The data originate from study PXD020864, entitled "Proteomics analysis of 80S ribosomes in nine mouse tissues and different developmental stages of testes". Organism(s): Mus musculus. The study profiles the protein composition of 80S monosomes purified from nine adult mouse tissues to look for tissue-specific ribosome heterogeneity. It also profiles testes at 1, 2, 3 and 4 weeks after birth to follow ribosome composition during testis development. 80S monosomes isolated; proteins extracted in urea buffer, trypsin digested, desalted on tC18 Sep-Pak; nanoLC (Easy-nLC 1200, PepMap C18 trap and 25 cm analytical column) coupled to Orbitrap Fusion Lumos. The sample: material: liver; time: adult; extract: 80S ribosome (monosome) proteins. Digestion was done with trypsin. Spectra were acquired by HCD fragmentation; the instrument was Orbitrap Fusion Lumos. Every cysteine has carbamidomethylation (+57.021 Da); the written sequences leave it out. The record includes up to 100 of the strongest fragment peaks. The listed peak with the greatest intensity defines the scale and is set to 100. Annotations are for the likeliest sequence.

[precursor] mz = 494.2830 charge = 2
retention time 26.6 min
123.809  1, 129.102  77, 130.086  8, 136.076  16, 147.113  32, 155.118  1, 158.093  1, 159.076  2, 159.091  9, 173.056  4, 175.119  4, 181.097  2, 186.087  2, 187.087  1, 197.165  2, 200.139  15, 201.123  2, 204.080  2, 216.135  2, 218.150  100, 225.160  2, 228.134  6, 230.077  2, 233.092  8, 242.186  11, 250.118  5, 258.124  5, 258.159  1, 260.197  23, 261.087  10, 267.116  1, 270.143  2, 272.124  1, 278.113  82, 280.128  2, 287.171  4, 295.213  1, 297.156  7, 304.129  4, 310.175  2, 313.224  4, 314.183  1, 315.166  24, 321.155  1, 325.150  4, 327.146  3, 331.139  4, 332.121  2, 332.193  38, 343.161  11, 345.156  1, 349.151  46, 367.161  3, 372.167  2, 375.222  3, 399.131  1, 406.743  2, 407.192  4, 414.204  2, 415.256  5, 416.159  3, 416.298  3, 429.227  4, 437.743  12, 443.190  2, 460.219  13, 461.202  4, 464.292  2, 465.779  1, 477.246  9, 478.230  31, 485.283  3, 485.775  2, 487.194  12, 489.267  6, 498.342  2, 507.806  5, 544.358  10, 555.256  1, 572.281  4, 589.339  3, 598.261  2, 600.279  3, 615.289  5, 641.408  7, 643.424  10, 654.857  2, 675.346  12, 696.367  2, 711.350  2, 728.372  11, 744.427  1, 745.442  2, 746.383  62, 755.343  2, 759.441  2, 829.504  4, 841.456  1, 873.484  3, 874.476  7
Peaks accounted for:
129.102,y1-18
130.086,y1-17
147.113,y1
159.091,immonium W
225.160,b2-17
242.186,b2
260.197,y2
295.213,b3-18
313.224,b3
343.161,internal NDI
372.167,internal AWN
375.222,y3
416.159,internal WND
429.227,y7-17^2
437.743,y7^2
485.283,precursor-18^2
485.775,precursor-17^2
487.194,internal AWND
489.267,y4
675.346,y5
711.350,b6-17
728.372,b6
746.383,y6
841.456,b7
874.476,y7
Match: LKAWNDIK [high, 99%]
PTMs: none
Chemical formula: C46H74N12O12
Mass error: -3.5 ppm
Bond coverage: 7 of 7
Source protein: Large ribosomal subunit protein uL4 (Rpl4, Q9D8E6)
Neutral mass: 986.551 Da